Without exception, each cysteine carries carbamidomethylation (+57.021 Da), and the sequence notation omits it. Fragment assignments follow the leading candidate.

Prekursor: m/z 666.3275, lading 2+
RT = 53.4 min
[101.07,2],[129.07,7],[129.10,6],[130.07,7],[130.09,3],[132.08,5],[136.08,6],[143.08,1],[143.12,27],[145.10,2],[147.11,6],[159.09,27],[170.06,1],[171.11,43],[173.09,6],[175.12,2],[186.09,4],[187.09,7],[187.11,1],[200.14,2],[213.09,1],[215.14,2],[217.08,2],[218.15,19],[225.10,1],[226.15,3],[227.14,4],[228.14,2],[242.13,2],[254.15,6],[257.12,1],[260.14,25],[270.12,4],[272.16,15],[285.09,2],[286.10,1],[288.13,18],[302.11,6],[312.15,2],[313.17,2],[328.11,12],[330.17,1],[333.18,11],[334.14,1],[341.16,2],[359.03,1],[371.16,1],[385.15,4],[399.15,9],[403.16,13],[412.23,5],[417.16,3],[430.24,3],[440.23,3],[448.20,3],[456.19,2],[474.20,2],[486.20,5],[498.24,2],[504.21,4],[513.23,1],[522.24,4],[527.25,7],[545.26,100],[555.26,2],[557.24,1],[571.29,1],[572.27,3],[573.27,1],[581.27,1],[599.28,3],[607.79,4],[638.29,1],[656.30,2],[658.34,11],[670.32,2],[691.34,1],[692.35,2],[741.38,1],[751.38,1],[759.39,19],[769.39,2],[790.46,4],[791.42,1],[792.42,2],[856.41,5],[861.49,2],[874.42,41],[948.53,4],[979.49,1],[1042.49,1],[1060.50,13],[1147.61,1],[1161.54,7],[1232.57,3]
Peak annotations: y1-18 (129.10); y1-17 (130.09); a2 (143.12); internal AT-28 (145.10); y1 (147.11); Imm-W (159.09); b2 (171.11); internal AT (173.09); y2-18 (200.14); internal PD (213.09); internal TI (215.14); internal DT (217.08); y2 (218.15); b3-18 (254.15); internal TW-28 (260.14); internal TW-18 (270.12); b3 (272.16); internal TW (288.13); internal WD (302.11); internal DTI-18 (312.15); internal PDD (328.11); internal DTI (330.17); y3 (333.18); internal TWD-18 (385.15); internal PDDA (399.15); internal TWD (403.16); b4-18 (440.23); y4 (448.20); internal ATWD (474.20); internal TWDT (504.21); y9-17(2+) (522.24); y5-18 (527.25); y5 (545.26); b5-18 (555.26); y10-18(2+) (572.27); b5 (573.27); y10(2+) (581.27); y11-18(2+) (607.79); b6-18 (656.30); y6 (658.34); y7-18 (741.38); y7 (759.39); b7-18 (769.39); y8-18 (856.41); y8 (874.42); y9-18 (1042.49); y9 (1060.50); y10 (1161.54); y11 (1232.57)
Call: VATWDTIPDDAK
ID confidence: high
Lower-ranked matches: nothing close
Modified residues: none
Theoretical neutral mass: 1330.6405 Da
Precursor mass error: -0.0 ppm
Explained intensity: 81%
Bonds covered: 11 of 11
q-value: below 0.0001
Species: Paracoccus denitrificans
Precursor neutral mass: 1330.640 Da
Order not shown by the fragments: none
Probably co-isolated: GQAQSAGAVALGFR [z=2] - y1 (175.12); b2 (186.09); b3 (257.12); y8 (790.46); y9 (861.49); y10 (948.53)

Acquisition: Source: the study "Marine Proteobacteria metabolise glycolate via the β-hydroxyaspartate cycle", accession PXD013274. Sampled organism(s): Paracoccus denitrificans PD1222. The sample: strain: PD1222; material: cells; time: mid-exponential phase; extract: SDS lysate, tryptic peptides (SP3). Proteins were digested with trypsin. Spectra were acquired on Q Exactive.